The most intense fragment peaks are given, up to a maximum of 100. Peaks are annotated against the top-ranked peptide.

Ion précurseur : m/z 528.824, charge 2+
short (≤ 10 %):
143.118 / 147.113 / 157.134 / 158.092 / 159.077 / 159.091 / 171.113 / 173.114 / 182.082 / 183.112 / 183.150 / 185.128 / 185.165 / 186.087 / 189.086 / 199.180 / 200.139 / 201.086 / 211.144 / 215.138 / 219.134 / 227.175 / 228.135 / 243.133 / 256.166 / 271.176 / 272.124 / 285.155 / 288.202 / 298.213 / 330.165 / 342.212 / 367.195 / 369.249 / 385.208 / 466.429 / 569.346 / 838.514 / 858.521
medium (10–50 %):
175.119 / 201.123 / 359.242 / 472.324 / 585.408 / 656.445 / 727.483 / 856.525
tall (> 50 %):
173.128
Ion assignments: 173.128 = a2+, 856.525 = y8+, 727.483 = y7+, 656.445 = y6+, 201.123 = b2+, 175.119 = y1+, 472.324 = y4+, 585.408 = y5+, 359.242 = y3+, 342.212 = y3-NH3+, 838.514 = y8-H2O+, 185.128 = internal-AL, 271.176 = y2-NH3+, 288.202 = y2+, 199.180 = internal-LI-CO, 369.249 = internal-AALI, 201.086 = internal-EA, 330.165 = b3+, 157.134 = internal-AL-CO, 272.124 = internal-EAA, 158.092 = y1-NH3+, 298.213 = internal-ALI, 385.208 = internal-LEAA, 256.166 = internal-AAL, 215.138 = internal-LE-CO, 227.175 = internal-LI, 243.133 = internal-LE, 183.112 = b2-H2O+
Best hit: SLEAALIAIR (prob. 99%)
Explained intensity: 84% | Backbone bonds with an ion: 8 of 9 | Protein match: Ubiquitin-conjugating enzyme variant MMS2 (MMYC01_202510, A0A175WDA5) | Protein positions: 125-134 | Cleavage: one end was not made by the enzyme

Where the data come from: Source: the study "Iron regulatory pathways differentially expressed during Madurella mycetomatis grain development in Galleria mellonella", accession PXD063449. The sample comes from Madurella mycetomatis. Conditions of this sample: strain: MM55; material: mycelia; treatment: iron limitation; time: 7 days; medium: iron-deplete yeast nitrogen base with glucose and glutamine, pH 6.5; extract: SDS lysate, FASP tryptic digest. Proteolytic enzyme: trypsin. How were the spectra acquired? On Q Exactive, using HCD.